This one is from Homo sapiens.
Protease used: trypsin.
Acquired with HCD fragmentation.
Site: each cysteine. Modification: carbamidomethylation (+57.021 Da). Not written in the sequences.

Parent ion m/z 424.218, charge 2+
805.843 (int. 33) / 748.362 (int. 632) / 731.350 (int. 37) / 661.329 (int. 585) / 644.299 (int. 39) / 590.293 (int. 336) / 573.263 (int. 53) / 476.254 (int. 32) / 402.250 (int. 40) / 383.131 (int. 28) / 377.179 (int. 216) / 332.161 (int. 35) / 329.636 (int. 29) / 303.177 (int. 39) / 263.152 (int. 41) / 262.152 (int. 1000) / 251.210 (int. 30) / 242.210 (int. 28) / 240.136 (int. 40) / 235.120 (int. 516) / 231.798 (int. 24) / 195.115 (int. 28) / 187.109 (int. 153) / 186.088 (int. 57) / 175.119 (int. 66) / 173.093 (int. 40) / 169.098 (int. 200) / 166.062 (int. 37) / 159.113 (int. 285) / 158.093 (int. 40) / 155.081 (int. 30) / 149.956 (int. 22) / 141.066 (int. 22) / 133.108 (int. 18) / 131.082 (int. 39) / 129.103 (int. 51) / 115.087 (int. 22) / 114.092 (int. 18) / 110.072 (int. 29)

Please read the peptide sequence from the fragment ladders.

Precursor m/z 424.218, charge 2+, neutral mass 846.421 Da.

Beginning at water plus a proton (19.018), read the y ions from the C-terminus:
y1 175.119: +156.101 = R
y2 262.152: +87.033 = S
y3 377.179: +115.027 = D
y5 590.293: +213.114 = possibly G + R, or N + V (order not shown)
y6 661.329: +71.036 = A
y7 748.362: +87.033 = S
The whole peptide (MH+) lies 99.07 above the last y ion, matching V

The steps fix VSA[gap 213.114]DSR, where a mass stands for residues that they leave open.

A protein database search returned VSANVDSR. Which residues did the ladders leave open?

The gap of 213.114 is NV, calculated 213.111.
Peptide mass: 846.420 Da (calculated).

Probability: 0.99
Assignments: 158.093: y1-NH3; 159.113: a2; 169.098: b2-H2O; 175.119: y1; 186.088: int(AN); 187.109: b2; 240.136: b3-H2O; 262.152: y2; 377.179: y3; 573.263: y5-NH3; 590.293: y5; 644.299: y6-NH3; 661.329: y6; 748.362: y7